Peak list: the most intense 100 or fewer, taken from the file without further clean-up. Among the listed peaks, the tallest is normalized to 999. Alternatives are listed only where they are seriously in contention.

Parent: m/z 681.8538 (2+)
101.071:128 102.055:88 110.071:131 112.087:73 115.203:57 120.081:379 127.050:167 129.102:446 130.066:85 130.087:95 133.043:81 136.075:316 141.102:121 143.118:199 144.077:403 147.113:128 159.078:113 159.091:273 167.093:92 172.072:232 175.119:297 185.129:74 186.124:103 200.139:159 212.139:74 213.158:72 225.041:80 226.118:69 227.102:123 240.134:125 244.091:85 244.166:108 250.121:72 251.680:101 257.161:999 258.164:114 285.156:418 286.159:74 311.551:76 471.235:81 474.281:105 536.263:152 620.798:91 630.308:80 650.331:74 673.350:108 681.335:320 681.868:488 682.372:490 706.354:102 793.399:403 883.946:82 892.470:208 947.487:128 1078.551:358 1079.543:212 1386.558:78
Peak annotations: 257.161: a2+; 129.102: y1-H2O+; 285.156: b2+; 793.399: y8+; 144.077: a1+; 1078.551: y10+; 159.091: immonium W; 172.072: b1+; 892.470: y9+; 536.263: y5+; 147.113: y1+; 258.164: a2+ isotope; 130.087: y1-NH3+; 471.235: b3+; 286.159: b2+ isotope
Peptide: (+57.02)-NIWVSGLSSNTK
Est. probability: 85%
PTMs: carbamidomethylation on the N-terminus | Chemical formula: C59H95N17O20 | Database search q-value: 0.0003 | Organism: Mus musculus

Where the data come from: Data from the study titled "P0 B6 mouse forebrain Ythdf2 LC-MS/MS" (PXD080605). Sample source (organism): Mus musculus. Sample conditions: strain: C57BL/6; material: forebrain; time: postnatal day 0; genotype: wild type; treatment: Ythdf2 antibody pull-down; extract: co-immunoprecipitation, in-gel digest. Proteins were subjected to digestion with trypsin. Spectra from Q Exactive Plus, fragmentation method HCD.